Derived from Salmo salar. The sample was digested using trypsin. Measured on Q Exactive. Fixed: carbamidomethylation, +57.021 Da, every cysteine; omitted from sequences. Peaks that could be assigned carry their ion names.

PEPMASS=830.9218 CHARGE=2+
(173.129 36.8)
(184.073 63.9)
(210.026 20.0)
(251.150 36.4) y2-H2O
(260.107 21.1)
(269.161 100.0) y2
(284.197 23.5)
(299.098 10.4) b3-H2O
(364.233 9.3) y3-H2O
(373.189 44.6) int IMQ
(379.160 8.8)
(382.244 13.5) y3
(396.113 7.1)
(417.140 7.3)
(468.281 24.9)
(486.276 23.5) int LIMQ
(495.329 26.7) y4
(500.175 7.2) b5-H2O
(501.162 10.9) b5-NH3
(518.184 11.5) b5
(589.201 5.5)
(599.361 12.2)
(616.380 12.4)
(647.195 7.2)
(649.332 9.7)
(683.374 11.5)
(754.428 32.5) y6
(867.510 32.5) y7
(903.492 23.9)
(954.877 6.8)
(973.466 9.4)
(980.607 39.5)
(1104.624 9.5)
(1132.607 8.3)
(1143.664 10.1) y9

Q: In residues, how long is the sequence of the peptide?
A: Number of residues: 14.

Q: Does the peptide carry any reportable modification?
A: Negative.

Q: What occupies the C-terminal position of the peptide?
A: Leucine or isoleucine (L/I)

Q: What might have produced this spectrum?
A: DSNNSYLIMQILHL [high]